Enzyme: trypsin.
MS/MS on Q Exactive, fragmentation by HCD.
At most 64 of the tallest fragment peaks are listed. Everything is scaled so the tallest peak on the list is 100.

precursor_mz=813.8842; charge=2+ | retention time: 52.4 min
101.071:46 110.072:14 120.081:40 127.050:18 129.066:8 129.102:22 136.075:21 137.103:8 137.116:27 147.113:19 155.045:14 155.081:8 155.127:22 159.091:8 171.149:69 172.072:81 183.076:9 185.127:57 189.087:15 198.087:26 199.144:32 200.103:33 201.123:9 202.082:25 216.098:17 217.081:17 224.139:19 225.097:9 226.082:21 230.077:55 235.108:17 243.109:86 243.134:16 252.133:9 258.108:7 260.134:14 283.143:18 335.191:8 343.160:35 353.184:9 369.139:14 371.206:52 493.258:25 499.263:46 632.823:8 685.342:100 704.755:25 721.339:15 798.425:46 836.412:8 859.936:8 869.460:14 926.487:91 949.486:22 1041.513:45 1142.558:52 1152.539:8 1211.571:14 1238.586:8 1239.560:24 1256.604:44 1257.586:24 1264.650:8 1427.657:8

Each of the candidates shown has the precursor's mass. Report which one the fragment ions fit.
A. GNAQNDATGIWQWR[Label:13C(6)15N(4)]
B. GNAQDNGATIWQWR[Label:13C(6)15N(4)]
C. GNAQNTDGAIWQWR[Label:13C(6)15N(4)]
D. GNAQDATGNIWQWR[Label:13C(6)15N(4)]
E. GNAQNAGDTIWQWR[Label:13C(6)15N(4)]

C fits best. The counts of b and y ions that match are 9 for A, 8 for B, 12 for C, 8 for D and 9 for E.

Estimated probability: 99%
Fragment ions: immonium Q = 101.07; internal GA = 129.07; b2-NH3 = 155.05; immonium W = 159.09; b2 = 172.07; y1 = 185.13; internal TD-CO = 189.09; internal NT-H2O = 198.09; internal AQ = 200.10; internal NT = 216.10; internal TD = 217.08; b3-H2O = 225.10; b3-NH3 = 226.08; b3 = 243.11; y2 = 371.21; y3 = 499.26; y4 = 685.34; y5 = 798.43; y6 = 869.46; y7 = 926.49; y8 = 1041.51; y9 = 1142.56; y10-H2O = 1238.59; y10 = 1256.60